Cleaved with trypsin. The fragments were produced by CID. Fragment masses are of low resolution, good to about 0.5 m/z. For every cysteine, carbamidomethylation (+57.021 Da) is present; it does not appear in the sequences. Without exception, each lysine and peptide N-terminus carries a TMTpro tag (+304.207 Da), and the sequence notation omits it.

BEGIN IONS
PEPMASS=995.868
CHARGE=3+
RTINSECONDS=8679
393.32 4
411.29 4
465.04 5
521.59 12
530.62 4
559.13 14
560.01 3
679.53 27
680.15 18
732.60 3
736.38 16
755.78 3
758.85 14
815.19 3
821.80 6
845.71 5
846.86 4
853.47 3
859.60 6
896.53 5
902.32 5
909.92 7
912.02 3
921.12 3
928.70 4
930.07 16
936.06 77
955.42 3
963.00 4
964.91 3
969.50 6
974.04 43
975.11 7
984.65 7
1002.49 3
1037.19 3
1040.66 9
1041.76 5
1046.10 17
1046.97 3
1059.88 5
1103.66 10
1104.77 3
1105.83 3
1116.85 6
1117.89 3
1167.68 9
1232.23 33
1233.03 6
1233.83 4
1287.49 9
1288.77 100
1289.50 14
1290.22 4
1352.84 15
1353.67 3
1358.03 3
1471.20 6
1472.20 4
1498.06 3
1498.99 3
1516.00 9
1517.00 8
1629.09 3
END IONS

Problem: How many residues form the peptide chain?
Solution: 24 residues.

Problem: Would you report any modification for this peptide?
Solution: No, nothing to report.

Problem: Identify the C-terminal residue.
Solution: It is tyrosine (Y).

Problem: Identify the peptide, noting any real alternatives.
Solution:
1. VAQEITIGQLIPHLQGSDQEIQTY (confidence 99%)

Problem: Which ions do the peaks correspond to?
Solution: 411.29 y3, 559.13 b8 2+, 679.53 b10 2+, 732.60 b4, 758.85 y13 2+, 815.19 y14 2+, 896.53 y7, 974.04 b15 2+, 1040.66 y9, 1041.76 y9 13C, 1116.85 b8, 1117.89 b8 13C, 1516.00 y13, 1517.00 y13 13C